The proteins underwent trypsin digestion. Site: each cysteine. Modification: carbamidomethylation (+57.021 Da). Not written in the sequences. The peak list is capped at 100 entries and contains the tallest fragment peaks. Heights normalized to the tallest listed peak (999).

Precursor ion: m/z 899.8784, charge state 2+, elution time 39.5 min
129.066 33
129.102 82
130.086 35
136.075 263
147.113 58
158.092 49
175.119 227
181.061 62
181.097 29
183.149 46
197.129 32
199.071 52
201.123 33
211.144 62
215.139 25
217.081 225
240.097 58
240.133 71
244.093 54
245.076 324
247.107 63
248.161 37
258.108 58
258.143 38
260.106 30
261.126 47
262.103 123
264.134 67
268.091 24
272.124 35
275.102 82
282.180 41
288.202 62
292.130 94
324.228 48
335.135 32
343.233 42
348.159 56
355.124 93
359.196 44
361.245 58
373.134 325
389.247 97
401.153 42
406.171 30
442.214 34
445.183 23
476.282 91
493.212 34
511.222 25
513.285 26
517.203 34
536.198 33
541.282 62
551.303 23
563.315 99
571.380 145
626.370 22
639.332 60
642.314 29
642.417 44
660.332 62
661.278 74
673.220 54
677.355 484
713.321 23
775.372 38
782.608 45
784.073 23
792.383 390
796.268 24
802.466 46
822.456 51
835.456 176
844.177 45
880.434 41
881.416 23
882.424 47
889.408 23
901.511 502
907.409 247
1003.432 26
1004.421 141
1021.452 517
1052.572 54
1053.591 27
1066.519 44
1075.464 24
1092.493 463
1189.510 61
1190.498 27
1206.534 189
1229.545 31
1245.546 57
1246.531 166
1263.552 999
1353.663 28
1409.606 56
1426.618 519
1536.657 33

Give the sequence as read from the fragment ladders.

The 2+ precursor ion, m/z 899.8784, has neutral mass 1797.742 Da.

From the C-terminus, the y series, with water plus one proton (19.018) as its origin:
y1 175.119: +156.101 = R
y2 288.202: +113.083 = L/I
y3 389.247: +101.045 = T
y4 476.282: +87.035 = S
y5 563.315: +87.033 = S
y6 677.355: +114.040 = N
y7 792.383: +115.028 = D
y8 907.409: +115.026 = D
y9 1021.452: +114.043 = N
y10 1092.493: +71.041 = A
y11 1206.534: +114.041 = N
y12 1263.552: +57.018 = G
y13 1426.618: +163.066 = Y
From the last y ion up to MH+: 372.13 = residues not identified by this step

b ladder from the N-terminus, baseline proton = 1.007:
b2 245.076: +244.069 = maybe D + E, or M(+15.99) + P; order not shown
b3 373.134: +128.058 = Q
b4 536.198: +163.064 = Y

These steps get as far as (244.069 Da)QYGNANDDNSSTLR, leaving the gaps open. Each L may be isoleucine.

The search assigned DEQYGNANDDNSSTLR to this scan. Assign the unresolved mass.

244.069 Da is DE, whose residues add up to 244.070.
Peptide mass: 1797.740 Da (calculated).

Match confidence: confident
Assigned peaks: 136.075 [immonium Y]; 158.092 [y1-NH3]; 175.119 [y1]; 197.129 [internal-TL-H2O]; 215.139 [internal-TL]; 217.081 [a2]; 240.097 [internal-EQ-H2O]; 245.076 [b2]; 258.108 [internal-EQ]; 264.134 [internal-QY-CO]; 288.202 [y2]; 292.130 [internal-QY]; 335.135 [internal-YGN]; 355.124 [b3-H2O]; 373.134 [b3]; 389.247 [y3]; 406.171 [internal-YGNA]; 476.282 [y4]; 536.198 [b4]; 563.315 [y5]; 660.332 [y6-NH3]; 677.355 [y6]; 792.383 [y7]; 907.409 [y8]; 1003.432 [y9-H2O]; 1004.421 [y9-NH3]; 1021.452 [y9]; 1075.464 [y10-NH3]; 1092.493 [y10]; 1189.510 [y11-NH3]; 1206.534 [y11]; 1245.546 [y12-H2O]; 1246.531 [y12-NH3]; 1263.552 [y12]; 1426.618 [y13]; 1536.657 [y14-H2O]